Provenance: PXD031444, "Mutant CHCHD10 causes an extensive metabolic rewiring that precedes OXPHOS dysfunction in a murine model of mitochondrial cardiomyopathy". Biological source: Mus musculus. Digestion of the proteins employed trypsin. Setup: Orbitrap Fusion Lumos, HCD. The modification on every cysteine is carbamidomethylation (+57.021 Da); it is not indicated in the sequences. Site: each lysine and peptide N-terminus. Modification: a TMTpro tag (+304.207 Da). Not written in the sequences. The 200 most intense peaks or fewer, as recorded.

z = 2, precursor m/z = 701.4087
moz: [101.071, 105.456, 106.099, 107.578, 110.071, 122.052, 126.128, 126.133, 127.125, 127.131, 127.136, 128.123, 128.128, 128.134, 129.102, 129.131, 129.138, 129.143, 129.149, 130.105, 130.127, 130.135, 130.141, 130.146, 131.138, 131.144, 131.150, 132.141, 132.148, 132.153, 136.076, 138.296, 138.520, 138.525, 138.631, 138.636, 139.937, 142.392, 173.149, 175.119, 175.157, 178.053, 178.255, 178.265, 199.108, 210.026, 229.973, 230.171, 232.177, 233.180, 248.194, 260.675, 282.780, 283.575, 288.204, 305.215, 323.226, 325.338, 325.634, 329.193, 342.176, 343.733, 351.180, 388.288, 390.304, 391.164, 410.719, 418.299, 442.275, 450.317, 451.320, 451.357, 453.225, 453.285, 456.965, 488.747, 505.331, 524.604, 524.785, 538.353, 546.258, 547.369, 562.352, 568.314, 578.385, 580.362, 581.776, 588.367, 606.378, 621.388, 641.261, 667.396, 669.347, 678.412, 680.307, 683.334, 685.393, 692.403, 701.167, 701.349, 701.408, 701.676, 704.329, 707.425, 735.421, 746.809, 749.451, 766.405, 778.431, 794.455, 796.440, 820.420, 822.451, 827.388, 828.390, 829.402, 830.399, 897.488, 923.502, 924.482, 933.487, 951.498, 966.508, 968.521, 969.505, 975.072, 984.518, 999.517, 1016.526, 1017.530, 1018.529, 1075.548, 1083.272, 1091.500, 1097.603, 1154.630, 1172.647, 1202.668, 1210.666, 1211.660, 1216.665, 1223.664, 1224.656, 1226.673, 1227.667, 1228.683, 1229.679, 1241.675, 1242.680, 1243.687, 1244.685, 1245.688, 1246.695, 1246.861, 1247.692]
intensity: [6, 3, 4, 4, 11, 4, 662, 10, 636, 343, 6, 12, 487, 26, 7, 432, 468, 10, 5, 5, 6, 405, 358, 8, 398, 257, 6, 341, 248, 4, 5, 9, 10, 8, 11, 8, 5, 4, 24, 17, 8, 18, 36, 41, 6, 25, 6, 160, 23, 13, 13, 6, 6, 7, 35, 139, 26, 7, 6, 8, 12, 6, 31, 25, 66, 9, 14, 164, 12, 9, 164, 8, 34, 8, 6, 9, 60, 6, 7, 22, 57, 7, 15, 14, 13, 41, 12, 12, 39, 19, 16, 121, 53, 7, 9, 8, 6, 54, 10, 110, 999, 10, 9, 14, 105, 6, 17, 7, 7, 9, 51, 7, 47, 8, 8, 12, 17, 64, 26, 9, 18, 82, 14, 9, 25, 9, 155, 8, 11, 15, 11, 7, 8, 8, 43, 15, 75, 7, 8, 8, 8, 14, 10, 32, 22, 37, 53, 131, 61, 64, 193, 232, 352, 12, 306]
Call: LSTESEK
Est. probability: 99%
Other candidates: n/a
Elemental formula: C48[13C]14H106N10[15N]4O21; Precursor mass error: +1.5 ppm; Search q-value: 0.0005; From protein: NADH dehydrogenase [ubiquinone] flavoprotein 3, mitochondrial (Ndufv3, Q8BK30); Residues: 35-41; Order not shown by the fragments: none
Assignments:
451.320  y1
580.362  y2
667.396  y3
796.440  y4
897.488  y5
984.518  y6
418.299  b1
505.331  b2
606.378  b3
735.421  b4
822.451  b5
951.498  b6
562.352  y2-H2O
778.431  y4-H2O
966.508  y6-H2O
588.367  b3-H2O
933.487  b6-H2O
390.304  a1
578.385  a3
707.425  a4
794.455  a5
923.502  a6
692.403  parent-H2O 2+
701.408  parent 2+
305.215  intact tag
126.128  reporter ion
126.133  reporter ion
127.125  reporter ion
127.131  reporter ion
127.136  reporter ion
128.123  reporter ion
128.128  reporter ion
128.134  reporter ion
129.131  reporter ion
129.138  reporter ion
129.143  reporter ion
130.135  reporter ion
130.141  reporter ion
130.146  reporter ion
131.138  reporter ion
131.144  reporter ion
131.150  reporter ion
132.141  reporter ion
132.148  reporter ion
132.153  reporter ion